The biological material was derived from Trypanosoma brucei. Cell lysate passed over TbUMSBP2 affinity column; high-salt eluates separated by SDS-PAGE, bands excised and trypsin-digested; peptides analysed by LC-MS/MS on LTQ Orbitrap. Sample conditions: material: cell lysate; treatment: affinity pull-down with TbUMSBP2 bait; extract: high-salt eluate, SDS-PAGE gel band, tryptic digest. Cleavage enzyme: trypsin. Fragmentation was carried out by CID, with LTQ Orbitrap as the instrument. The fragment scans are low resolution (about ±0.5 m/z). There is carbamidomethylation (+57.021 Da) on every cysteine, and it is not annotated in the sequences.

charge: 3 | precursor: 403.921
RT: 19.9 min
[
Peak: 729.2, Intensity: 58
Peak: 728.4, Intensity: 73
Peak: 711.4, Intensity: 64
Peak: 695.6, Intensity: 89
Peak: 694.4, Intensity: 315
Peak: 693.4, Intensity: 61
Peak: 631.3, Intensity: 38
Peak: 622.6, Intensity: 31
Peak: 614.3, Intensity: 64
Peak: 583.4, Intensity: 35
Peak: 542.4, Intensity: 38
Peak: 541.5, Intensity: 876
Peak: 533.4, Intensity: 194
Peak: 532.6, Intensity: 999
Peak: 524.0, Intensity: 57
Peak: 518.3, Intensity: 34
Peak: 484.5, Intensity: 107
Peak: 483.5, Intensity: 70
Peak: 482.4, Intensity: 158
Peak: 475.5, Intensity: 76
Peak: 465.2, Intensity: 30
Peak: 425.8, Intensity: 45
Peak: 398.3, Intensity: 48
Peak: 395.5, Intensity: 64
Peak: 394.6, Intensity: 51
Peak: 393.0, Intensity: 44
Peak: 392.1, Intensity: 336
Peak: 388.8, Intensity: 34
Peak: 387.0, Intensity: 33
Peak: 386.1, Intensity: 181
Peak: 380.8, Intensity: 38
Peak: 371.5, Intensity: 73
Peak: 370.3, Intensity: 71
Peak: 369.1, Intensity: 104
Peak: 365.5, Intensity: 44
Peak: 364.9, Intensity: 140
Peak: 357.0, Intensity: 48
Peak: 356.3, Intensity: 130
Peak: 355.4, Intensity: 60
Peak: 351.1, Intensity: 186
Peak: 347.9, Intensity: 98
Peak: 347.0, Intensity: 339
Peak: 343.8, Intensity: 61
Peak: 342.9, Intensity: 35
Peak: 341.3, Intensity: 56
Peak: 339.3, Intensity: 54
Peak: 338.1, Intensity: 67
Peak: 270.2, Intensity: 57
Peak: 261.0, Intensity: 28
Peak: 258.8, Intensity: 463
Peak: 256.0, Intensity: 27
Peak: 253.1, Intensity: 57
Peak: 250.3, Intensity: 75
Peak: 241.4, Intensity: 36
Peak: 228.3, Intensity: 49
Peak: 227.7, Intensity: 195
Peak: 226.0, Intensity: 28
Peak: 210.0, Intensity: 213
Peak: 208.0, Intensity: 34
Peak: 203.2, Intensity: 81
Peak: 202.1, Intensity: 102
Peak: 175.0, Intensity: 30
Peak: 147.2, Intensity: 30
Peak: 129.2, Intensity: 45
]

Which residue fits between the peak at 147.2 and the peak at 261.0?
Peak-to-peak difference 113.8; matches asparagine (N), residue mass 114.0.

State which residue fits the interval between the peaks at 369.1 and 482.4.
Between the peaks lies a gap of 113.3, matching leucine or isoleucine (L/I), for which the residue mass is 113.1.

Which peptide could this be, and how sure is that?
IRVIPDRVNK
ID confidence: 0.99

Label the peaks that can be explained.
y1 at 147.2, y4²⁺ at 258.8, y2 at 261.0, b2 at 270.2, a3 at 341.3, b3-H2O at 351.1, y6²⁺ at 364.9, b3 at 369.1, b4 at 482.4, b4+i at 483.5, b9²⁺ at 532.6, y5 at 631.3, b6 at 694.4, b6+i at 695.6, y6 at 728.4